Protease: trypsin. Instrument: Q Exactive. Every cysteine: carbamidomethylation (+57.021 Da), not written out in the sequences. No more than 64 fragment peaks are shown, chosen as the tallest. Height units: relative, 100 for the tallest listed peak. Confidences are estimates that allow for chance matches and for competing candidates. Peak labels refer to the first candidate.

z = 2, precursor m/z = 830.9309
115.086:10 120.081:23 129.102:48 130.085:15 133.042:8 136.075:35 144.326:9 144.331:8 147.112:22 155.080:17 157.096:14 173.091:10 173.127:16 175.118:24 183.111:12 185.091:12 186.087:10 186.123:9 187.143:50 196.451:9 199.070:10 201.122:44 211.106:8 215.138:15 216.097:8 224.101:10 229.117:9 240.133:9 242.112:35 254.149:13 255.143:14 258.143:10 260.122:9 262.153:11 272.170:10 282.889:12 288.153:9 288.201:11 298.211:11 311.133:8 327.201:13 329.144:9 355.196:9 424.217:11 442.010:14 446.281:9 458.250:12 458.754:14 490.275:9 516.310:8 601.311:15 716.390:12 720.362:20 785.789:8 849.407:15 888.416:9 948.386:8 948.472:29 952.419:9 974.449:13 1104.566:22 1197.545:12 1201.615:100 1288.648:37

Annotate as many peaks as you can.
F immonium: 120.081
b2-H2O: 155.080
b2: 173.091
y1: 175.118
b3-H2O: 242.112
int PGV: 254.149
y2-NH3: 255.143
b3: 260.122
y2: 272.170
int SIS: 288.153
b4-H2O: 355.196
y4: 490.275
y11^2: 601.311
y6: 720.362
y7: 849.407
y8: 948.472
y10: 1104.566
y11: 1201.615
y12: 1288.648

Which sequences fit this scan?
ATSISPGVVETEFAPR
Estimated confidence: 99%
Not ruled out: none in contention

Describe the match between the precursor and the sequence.
theoretical_mz=830.9307; error=+0.3 ppm.

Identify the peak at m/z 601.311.
Ion y11^2 is the peak at m/z 601.311: the last 11 residues (PGVVETEFAPR), charge 2+.

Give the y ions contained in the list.
y1, y2, y4, y6, y7, y8, y10, y11 and y12.

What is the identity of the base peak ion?
That peak, m/z 1201.615, is y11: the last 11 residues (PGVVETEFAPR), charge 1+.